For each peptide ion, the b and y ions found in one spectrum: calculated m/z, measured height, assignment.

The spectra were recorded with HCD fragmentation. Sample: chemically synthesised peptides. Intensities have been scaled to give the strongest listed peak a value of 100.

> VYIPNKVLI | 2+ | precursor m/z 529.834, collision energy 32
132.1019 8 y1
245.1860 5 y2
263.1390 100 b2
342.2262 16 y6 2+
376.2231 5 b3
398.7682 4 y7 2+
472.3493 6 y4
586.3923 4 y5
683.4450 64 y6
715.4138 4 b6
796.5291 15 y7
814.4822 10 b7
927.5662 3 b8
959.5924 1 y8

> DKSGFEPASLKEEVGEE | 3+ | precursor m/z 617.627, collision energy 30
148.0604 100 y1
244.1292 13 b2
334.1245 9 y3
381.1768 4 b7 2+
535.2511 9 b5
594.2932 4 y11 2+
664.2937 30 b6
709.8436 9 b13 2+
759.3777 4 b14 2+
787.8885 4 b15 2+
819.3730 4 y7
832.3835 4 b8
852.4098 9 b16 2+
868.4229 13 y16 2+
1019.4891 4 y9
1032.4996 4 b10

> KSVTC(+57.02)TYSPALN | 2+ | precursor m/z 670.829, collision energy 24
133.0608 53 y1
246.1448 44 y2
315.2027 4 b3
414.2347 51 y4
416.2504 4 b4
464.2157 5 b8 2+
501.2667 15 y5
512.7421 16 b9 2+
548.2606 41 b10 2+
576.2810 6 b5
604.8026 21 b11 2+
664.3301 2 y6
677.3287 4 b6
765.3777 2 y7
840.3920 21 b7
925.4084 2 y8
927.4241 56 b8
1024.4768 1 b9
1026.4561 1 y9
1095.5139 100 b10
1208.5980 43 b11

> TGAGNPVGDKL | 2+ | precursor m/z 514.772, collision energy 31
132.1019 4 y1
159.0764 49 b2
230.1135 16 b3
260.1969 13 y2
287.1350 7 b4
314.6869 11 y6 2+
371.7083 2 y7 2+
375.2238 5 y3
400.2191 2 y8 2+
401.1779 13 b5
432.2453 30 y4
531.3137 8 y5
597.2991 3 b7
628.3665 100 y6
742.4094 11 y7
769.3475 2 b9
799.4308 37 y8
870.4680 29 y9
927.4894 22 y10

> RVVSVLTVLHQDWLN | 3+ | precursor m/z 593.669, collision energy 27
133.0608 66 y1
246.1448 9 y2
378.2423 2 b7 2+
541.3456 9 b5
552.8480 5 b10 2+
616.8773 9 b11 2+
654.4297 5 b6
674.3908 69 b12 2+
755.4774 3 b7
767.4304 100 b13 2+
823.9725 69 b14 2+
854.5458 4 b8
925.4526 2 y7
967.6299 5 b9
1104.6888 3 b10
1125.5687 1 y9

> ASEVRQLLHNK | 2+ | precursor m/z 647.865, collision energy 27
147.1128 10 y1
261.1557 69 y2
288.1190 4 b3
398.2146 41 y3
504.3091 43 y8 2+
511.2987 12 y4
517.7907 45 b9 2+
543.2885 6 b5
568.8304 6 y9 2+
574.8122 100 b10 2+
612.3464 6 y10 2+
624.3828 4 y5
671.3471 4 b6
752.4413 2 y6
784.4312 22 b7
897.5153 71 b8
1034.5741 59 b9
1148.6171 2 b10

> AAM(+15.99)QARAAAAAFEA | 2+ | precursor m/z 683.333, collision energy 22
219.0975 15 y2
366.1660 30 y3
429.7162 11 b9 2+
437.2031 16 y4
465.2347 65 b10 2+
500.7533 83 b11 2+
508.2402 13 y5
574.2875 44 b12 2+
579.2773 5 y6
612.2955 5 y12 2+
638.8088 100 b13 2+
787.3879 22 b8
858.4250 24 b9
929.4622 44 b10
1000.4993 59 b11
1076.5483 9 y11
1147.5677 30 b12

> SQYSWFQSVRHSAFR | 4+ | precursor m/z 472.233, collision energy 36
175.1190 42 y1
216.0979 45 b2
309.1613 2 y5 2+
322.1874 6 y2
379.1612 5 b3
393.2245 7 y3
436.7461 11 y7 2+
480.2565 76 y4
544.2914 69 y9 2+
600.2972 11 y14 3+
617.3154 24 y5
617.8256 100 y10 2+
710.8653 40 y11 2+
754.3813 56 y12 2+
773.4165 6 y6

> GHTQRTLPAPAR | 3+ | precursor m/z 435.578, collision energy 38
172.1080 3 y3 2+
175.1190 50 y1
195.0876 74 b2
246.1561 3 y2
256.1530 7 y5 2+
290.6512 11 b5 2+
296.1353 3 b3
341.1750 36 b6 2+
343.2088 39 y3
397.7170 5 b7 2+
414.2459 20 y4
441.2694 5 y8 2+
446.2434 3 b8 2+
505.2987 15 y9 2+
511.2987 100 y5
555.8226 62 y10 2+
580.2950 4 b5
624.3828 10 y6
681.3427 4 b6
725.4304 16 y7
794.4268 3 b7

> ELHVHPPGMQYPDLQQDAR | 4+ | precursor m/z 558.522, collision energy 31
175.1190 19 y1
181.0951 3 y3 2+
240.1343 3 b4 2+
243.1339 18 b2
245.1244 3 y4 2+
246.1561 74 y2
309.1537 4 y5 2+
361.1830 29 y3
365.6957 4 y6 2+
380.1928 15 b3
434.2272 4 b8 2+
471.7356 18 y8 2+
479.2613 12 b4
489.2416 93 y4
499.7475 22 b9 2+
553.2673 6 y9 2+
563.7767 100 b10 2+
616.3202 26 b5
617.3002 70 y5
645.3084 48 b11 2+
713.3729 5 b6
730.3842 28 y6
751.3483 40 b13 2+
807.8903 6 b14 2+
808.3803 6 y14 2+
845.4112 19 y7
867.4471 3 b8
926.4440 3 y16 2+
942.4639 19 y8
998.4877 12 b9
1126.5463 19 b10
1289.6095 7 b11